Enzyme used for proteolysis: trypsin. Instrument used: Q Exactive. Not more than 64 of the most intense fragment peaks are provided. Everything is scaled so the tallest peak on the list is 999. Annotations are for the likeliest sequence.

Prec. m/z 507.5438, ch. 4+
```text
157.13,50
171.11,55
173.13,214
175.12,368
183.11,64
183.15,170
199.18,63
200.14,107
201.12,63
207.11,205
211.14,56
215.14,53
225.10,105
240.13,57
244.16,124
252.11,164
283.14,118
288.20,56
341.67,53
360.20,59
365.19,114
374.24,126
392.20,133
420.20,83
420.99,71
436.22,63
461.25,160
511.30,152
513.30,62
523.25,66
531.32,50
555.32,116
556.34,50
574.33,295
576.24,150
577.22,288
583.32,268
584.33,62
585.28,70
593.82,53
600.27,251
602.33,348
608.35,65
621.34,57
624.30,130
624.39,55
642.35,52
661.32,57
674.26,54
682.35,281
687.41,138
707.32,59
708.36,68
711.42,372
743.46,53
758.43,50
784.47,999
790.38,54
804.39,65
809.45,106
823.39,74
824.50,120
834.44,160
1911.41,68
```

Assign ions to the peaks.
175.12 -> y1 +R | 360.20 -> y3 +GQ | 461.25 -> y4 +T | 574.33 -> y5 +L | 687.41 -> y6 +L | 784.47 -> y7 +P | 602.33 -> y11(2+) | 583.32 -> b5 | 711.42 -> b6 +K | 824.50 -> b7 +L | 593.82 -> y11-NH3(2+) | 555.32 -> a5 | 283.14 -> int PAN

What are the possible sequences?
  RPVTEKLPANHPLLTGQR: almost certain, 99%

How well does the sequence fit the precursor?
The calculated value is m/z 507.5432, and the resulting error is +1.2 ppm.